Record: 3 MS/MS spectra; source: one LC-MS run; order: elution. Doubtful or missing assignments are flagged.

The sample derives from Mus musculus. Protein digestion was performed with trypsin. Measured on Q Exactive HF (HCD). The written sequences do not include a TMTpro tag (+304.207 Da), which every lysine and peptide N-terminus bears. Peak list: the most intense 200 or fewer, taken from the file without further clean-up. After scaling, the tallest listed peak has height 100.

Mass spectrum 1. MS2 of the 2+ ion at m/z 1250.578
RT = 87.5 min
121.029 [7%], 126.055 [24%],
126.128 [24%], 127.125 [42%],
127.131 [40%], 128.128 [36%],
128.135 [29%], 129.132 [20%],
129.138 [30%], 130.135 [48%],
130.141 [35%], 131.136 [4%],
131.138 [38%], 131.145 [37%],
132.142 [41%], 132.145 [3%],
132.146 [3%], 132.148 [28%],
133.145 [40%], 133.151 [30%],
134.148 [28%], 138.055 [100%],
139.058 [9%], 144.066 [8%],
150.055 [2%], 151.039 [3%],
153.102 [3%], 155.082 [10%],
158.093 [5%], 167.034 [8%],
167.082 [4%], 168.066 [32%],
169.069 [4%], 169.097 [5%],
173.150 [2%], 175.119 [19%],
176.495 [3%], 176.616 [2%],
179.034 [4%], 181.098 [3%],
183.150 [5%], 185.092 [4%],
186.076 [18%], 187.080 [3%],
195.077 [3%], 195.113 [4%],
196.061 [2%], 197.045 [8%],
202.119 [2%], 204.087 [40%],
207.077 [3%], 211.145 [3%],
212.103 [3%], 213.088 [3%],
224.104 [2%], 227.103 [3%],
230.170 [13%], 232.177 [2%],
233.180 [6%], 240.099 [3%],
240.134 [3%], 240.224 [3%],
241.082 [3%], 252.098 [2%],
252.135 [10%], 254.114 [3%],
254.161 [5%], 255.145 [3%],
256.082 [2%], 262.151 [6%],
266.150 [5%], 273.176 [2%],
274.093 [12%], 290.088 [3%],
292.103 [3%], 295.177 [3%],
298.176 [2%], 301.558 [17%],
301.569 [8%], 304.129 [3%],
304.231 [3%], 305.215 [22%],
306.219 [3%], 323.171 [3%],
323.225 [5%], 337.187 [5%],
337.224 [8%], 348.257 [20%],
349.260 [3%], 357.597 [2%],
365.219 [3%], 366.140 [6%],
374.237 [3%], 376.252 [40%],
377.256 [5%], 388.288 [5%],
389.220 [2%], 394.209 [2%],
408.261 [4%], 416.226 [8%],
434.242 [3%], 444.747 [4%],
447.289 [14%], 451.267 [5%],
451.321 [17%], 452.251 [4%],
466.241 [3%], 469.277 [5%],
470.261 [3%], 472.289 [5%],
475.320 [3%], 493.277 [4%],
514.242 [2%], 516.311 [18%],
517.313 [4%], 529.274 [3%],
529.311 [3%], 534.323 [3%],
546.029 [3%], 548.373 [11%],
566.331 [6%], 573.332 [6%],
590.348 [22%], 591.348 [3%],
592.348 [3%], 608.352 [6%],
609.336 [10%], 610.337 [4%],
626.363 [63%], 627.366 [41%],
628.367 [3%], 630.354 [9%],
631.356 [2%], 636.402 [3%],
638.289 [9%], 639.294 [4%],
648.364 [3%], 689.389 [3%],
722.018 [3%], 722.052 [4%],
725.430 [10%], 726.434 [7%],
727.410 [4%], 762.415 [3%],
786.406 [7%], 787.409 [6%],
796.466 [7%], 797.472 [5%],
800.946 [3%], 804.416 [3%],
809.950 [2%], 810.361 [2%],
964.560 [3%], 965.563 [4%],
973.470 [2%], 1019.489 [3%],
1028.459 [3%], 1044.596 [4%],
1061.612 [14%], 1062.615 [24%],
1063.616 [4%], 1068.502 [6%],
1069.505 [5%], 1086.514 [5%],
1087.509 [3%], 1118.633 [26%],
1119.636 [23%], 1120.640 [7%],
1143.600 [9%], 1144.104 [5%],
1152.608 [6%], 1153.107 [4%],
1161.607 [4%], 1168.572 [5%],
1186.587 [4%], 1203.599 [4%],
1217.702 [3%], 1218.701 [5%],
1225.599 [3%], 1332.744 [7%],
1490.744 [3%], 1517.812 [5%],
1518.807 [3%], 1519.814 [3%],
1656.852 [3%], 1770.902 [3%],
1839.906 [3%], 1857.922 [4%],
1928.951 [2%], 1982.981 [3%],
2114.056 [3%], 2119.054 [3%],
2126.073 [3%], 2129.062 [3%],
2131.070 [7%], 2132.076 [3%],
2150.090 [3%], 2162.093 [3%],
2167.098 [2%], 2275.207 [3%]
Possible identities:
  AAS[Phospho]GGSS[Phospho]GENVGPPAAVPGPLSR selected as M+1 [45%]
  AAS[Phospho]GGS[Phospho]SGENVGPPAAVPGPLSR selected as M+1 [30%]
  AASGGS[Phospho]S[Phospho]GEN[Deamidated]VGPPAAVPGPLSR [10%]
  AASGGS[Phospho]S[Phospho]GENVGPPAAVPGPLSR selected as M+1 [5%]
Matched peaks, assuming the first:
  175.12 y1 +R
  262.15 y2 +S
  472.29 y4 +PL
  529.31 y5 +G
  626.36 y6 +P
  725.43 y7 +V
  796.47 y8 +A
  964.56 y10 +PA
  1061.61 y11 +P
  1118.63 y12 +G
  1217.70 y13 +V
  1517.81 y16 +GEN
  376.25 b1 +A
  447.29 b2 +A
  158.09 y1-NH3
  608.35 y6-H2O
  609.34 y6-NH3
  516.31 b3-H3PO4
  573.33 b4-H3PO4
  630.35 b5-H3PO4
  348.26 a1
  240.13 int PAA
  252.14 int GPP
  266.15 int PPA
  298.18 int PLS
  323.17 int GPPA
  337.19 int PPAA
  365.22 int PGPL
  452.25 int PGPLS
  493.28 int PAAVPG
  305.22 whole tag
  126.13 reporter
  127.13 reporter
  127.13 reporter
  128.13 reporter
  128.14 reporter
  129.13 reporter
  129.14 reporter
  130.14 reporter
  130.14 reporter
  131.14 reporter
  131.14 reporter
  131.15 reporter
  132.14 reporter
  132.15 reporter
  132.15 reporter
  132.15 reporter
  133.15 reporter
  133.15 reporter
  134.15 reporter
  306.22 whole tag iso1
  349.26 a1 iso1
  377.26 b1 iso1
  517.31 b3-H3PO4 iso1
  610.34 y6-NH3 iso1
  627.37 y6 iso1
  628.37 y6 iso2
  631.36 b5-H3PO4 iso1
  726.43 y7 iso1
  797.47 y8 iso1
  965.56 y10 iso1
  1062.62 y11 iso1
  1063.62 y11 iso2
  1119.64 y12 iso1
  1120.64 y12 iso2
  1218.70 y13 iso1
  1518.81 y16 iso1
  1519.81 y16 iso2

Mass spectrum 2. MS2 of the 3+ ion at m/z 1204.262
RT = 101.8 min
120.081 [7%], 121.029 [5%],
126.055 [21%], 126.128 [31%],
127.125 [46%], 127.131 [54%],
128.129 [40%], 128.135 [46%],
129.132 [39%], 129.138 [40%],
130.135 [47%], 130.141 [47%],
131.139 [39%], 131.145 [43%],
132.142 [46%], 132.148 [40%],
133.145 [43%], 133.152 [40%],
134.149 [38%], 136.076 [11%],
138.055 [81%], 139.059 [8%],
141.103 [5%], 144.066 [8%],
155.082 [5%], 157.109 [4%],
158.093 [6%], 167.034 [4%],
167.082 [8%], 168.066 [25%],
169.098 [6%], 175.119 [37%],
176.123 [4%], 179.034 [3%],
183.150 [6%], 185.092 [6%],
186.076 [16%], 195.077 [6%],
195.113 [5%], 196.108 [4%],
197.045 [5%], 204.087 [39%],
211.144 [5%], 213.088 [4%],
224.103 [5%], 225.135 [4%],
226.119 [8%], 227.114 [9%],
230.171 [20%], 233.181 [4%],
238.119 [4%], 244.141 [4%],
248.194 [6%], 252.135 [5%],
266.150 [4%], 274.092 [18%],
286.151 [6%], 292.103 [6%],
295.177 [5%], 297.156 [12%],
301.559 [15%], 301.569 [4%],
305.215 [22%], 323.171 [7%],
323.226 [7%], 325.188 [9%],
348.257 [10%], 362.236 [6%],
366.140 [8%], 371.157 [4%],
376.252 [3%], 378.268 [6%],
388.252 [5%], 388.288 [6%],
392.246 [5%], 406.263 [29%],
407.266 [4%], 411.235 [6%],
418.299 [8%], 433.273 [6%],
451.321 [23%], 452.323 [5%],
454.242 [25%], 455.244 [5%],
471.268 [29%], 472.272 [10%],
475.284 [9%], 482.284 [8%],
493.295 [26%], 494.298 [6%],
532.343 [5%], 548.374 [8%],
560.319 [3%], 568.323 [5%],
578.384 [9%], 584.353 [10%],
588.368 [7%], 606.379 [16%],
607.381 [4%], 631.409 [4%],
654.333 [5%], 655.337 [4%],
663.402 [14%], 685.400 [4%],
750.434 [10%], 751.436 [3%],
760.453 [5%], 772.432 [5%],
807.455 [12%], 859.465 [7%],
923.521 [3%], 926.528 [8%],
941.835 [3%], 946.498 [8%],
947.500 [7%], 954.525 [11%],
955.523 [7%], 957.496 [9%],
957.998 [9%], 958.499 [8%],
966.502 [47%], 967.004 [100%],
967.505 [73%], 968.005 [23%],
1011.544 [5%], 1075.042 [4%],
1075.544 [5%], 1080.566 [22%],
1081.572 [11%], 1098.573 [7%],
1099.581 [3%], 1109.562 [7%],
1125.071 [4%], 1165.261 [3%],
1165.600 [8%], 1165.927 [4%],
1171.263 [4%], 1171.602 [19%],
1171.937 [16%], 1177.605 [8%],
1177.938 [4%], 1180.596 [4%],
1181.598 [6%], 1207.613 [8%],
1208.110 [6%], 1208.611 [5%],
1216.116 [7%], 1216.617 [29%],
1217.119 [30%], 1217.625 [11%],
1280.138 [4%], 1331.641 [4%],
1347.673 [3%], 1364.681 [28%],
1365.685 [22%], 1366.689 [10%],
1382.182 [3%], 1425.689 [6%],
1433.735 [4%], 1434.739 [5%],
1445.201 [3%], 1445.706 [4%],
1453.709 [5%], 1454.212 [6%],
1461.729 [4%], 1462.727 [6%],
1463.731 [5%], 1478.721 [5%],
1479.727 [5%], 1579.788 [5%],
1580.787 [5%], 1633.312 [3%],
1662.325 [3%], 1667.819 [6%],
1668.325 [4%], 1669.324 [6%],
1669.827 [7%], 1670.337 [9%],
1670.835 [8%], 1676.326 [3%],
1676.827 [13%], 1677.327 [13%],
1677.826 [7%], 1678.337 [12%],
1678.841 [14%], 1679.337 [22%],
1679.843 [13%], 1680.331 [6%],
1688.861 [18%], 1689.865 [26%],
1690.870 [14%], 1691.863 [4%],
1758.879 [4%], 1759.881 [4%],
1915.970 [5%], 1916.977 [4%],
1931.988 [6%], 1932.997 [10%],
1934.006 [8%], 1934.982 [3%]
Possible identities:
  TSLGSGFGS[Phospho]PSVTDSRPLNPSAYSSSTLPAQR selected as M+2 [75%]
  TSLGSGFGSPS[Phospho]VTDSRPLNPSAYSSSTLPAQR selected as M+2 [15%]
  TSLGSGFGSPSVT[Phospho]DSRPLNPSAYSSSTLPAQR selected as M+2 [5%]
The doubt is over which residue is modified.
Matched peaks, assuming the first:
  175.12 y1 +R
  471.27 y4 +PAQ
  584.35 y5 +L
  685.40 y6 +T
  772.43 y7 +S
  859.47 y8 +S
  946.50 y9 +S
  1109.56 y10 +Y
  1180.60 y11 +A
  1364.68 y13 +PS
  1478.72 y14 +N
  1688.86 y16 +PL
  1931.99 y18 +SR
  966.50 y18 2+
  1216.12 y23 2+
  406.26 b1 +T
  493.30 b2 +S
  606.38 b3 +L
  663.40 b4 +G
  750.43 b5 +S
  807.46 b6 +G
  954.53 b7 +F
  1011.54 b8 +G
  157.11 y1-H2O
  158.09 y1-NH3
  286.15 y2-NH3
  454.24 y4-NH3
  957.50 y18-H2O 2+
  1207.61 y23-NH3 2+
  475.28 b2-H2O
  588.37 b3-H2O
  1080.57 b9-H3PO4
  1579.79 b14-H3PO4
  378.27 a1
  578.38 a3
  926.53 a7
  297.16 int PAQ
  325.19 int PLN
  120.08 immonium F
  136.08 immonium Y
  305.22 whole tag
  126.13 reporter
  127.13 reporter
  127.13 reporter
  128.13 reporter
  128.14 reporter
  129.13 reporter
  129.14 reporter
  130.14 reporter
  130.14 reporter
  131.14 reporter
  131.15 reporter
  132.14 reporter
  132.15 reporter
  133.15 reporter
  133.15 reporter
  134.15 reporter
  176.12 y1 iso1
  407.27 b1 iso1
  455.24 y4-NH3 iso1
  472.27 y4 iso1
  494.30 b2 iso1
  607.38 b3 iso1
  751.44 b5 iso1
  947.50 y9 iso1
  955.52 b7 iso1
  958.00 y18-H2O 2+ iso1
  958.50 y18-H2O 2+ iso2
  967.00 y18 2+ iso1
  967.51 y18 2+ iso2
  968.01 y18 2+ iso3
  1081.57 b9-H3PO4 iso1
  1181.60 y11 iso1
  1208.11 y23-NH3 2+ iso1
  1208.61 y23-NH3 2+ iso2
  1216.62 y23 2+ iso1
  1217.12 y23 2+ iso2
  1217.63 y23 2+ iso3
  1365.69 y13 iso1
  1366.69 y13 iso2
  1479.73 y14 iso1
  1580.79 b14-H3PO4 iso1
  1689.87 y16 iso1
  1690.87 y16 iso2
  1691.86 y16 iso3
  1933.00 y18 iso1
  1934.01 y18 iso2

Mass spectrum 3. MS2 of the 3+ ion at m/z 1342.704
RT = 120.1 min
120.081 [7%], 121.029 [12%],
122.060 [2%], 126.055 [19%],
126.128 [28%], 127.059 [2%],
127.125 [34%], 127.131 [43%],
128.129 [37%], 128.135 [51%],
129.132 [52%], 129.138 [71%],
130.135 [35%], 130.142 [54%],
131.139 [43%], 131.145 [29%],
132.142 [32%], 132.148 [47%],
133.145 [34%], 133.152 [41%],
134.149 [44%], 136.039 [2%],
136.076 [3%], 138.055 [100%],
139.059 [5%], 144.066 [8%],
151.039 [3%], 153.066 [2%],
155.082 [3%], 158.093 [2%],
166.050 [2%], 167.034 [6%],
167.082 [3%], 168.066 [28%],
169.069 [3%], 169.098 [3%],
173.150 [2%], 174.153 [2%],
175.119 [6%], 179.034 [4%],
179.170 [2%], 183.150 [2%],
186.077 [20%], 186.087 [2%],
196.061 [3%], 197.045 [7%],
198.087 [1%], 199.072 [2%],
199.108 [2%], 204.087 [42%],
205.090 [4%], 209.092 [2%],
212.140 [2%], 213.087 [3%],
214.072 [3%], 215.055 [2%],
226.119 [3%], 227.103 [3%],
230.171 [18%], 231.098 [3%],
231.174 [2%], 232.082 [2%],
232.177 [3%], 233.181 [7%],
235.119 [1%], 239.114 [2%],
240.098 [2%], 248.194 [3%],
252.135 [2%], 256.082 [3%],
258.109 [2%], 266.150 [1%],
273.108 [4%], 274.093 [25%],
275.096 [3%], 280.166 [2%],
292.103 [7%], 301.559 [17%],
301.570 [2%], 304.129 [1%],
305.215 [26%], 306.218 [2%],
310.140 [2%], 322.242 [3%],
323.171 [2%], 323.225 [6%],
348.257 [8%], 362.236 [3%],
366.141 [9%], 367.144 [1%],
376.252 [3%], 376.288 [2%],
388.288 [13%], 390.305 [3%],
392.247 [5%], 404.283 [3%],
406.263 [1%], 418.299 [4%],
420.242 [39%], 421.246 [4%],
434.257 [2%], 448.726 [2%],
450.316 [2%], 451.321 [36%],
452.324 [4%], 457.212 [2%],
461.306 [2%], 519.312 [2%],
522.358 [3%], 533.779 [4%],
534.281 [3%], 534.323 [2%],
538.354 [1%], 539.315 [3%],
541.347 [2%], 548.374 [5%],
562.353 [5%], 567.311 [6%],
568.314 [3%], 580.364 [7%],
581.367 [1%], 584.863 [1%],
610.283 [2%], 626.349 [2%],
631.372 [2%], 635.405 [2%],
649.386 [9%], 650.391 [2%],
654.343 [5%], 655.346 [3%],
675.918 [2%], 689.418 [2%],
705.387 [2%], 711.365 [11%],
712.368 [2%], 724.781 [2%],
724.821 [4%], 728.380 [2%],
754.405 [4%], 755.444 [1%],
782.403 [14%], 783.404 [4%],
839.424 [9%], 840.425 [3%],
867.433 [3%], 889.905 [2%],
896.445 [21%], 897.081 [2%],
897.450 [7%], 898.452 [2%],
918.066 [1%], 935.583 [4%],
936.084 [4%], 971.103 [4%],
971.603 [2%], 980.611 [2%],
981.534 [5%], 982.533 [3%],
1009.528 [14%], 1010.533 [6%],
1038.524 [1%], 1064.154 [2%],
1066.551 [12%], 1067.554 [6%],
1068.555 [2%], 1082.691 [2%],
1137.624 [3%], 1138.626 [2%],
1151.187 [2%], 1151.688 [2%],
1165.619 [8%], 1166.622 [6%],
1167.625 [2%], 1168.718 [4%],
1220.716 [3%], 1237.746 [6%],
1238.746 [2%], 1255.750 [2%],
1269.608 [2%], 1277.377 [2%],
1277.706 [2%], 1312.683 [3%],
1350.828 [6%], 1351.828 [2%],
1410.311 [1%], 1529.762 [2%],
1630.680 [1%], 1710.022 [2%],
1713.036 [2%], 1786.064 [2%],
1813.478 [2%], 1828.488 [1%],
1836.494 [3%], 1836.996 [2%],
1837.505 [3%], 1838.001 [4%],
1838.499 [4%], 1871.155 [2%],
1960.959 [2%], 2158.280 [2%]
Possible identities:
  DFSGAGGIGVFSESSSVASKLS[Phospho]SKS[Phospho]EK selected as M+1 [20%]
  DFSGAGGIGVFS[Phospho]ESSSVASKLSSKS[Phospho]EK selected as M+1 [15%]
  DFSGAGGIGVFSES[Phospho]SSVASKLSSKS[Phospho]EK selected as M+1 [15%]
  DFSGAGGIGVFSESSS[Phospho]VASKLSSKS[Phospho]EK selected as M+1 [15%]
The doubt is over which residue is modified.
Matched peaks, assuming the first:
  451.32 y1 +K
  580.36 y2 +E
  420.24 b1 +D
  567.31 b2 +F
  654.34 b3 +S
  711.37 b4 +G
  782.40 b5 +A
  839.42 b6 +G
  896.45 b7 +G
  1009.53 b8 +I
  1066.55 b9 +G
  1165.62 b10 +V
  1312.68 b11 +F
  562.35 y2-H2O
  649.39 y3-H3PO4
  541.35 y4-H3PO4 2+
  1168.72 y5-H3PO4
  584.86 y5-H3PO4 2+
  1529.76 y7-NH3
  981.53 y8-NH3 2+
  392.25 a1
  539.32 a2
  626.35 a3
  754.41 a5
  1137.62 a10
  186.09 int GAG
  120.08 immonium F
  305.22 whole tag
  126.13 reporter
  127.13 reporter
  127.13 reporter
  128.13 reporter
  128.14 reporter
  129.13 reporter
  129.14 reporter
  130.14 reporter
  130.14 reporter
  131.14 reporter
  131.15 reporter
  132.14 reporter
  132.15 reporter
  133.15 reporter
  133.15 reporter
  134.15 reporter
  306.22 whole tag iso1
  421.25 b1 iso1
  452.32 y1 iso1
  568.31 b2 iso1
  581.37 y2 iso1
  650.39 y3-H3PO4 iso1
  655.35 b3 iso1
  712.37 b4 iso1
  783.40 b5 iso1
  840.43 b6 iso1
  897.45 b7 iso1
  898.45 b7 iso2
  1010.53 b8 iso1
  1067.55 b9 iso1
  1068.56 b9 iso2
  1138.63 a10 iso1
  1166.62 b10 iso1
  1167.63 b10 iso2